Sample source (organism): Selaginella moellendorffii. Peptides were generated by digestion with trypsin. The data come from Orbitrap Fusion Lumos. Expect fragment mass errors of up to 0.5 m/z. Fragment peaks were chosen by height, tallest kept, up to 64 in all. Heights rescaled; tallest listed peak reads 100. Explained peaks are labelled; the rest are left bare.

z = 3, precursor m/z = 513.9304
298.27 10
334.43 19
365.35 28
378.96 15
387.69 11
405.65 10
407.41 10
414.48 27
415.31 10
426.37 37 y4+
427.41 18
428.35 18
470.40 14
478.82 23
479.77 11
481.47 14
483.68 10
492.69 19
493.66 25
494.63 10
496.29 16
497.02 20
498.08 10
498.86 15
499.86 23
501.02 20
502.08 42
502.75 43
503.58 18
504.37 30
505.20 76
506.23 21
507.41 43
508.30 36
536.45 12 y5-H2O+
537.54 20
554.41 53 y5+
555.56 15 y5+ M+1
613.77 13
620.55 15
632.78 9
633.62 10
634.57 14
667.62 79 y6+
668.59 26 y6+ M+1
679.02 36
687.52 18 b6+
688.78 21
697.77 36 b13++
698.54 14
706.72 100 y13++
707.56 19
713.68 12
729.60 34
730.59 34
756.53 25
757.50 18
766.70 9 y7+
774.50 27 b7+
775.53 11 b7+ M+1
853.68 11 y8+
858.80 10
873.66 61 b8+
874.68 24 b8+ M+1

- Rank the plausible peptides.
  KGDEQESVLQAAHK (confidence 0.99)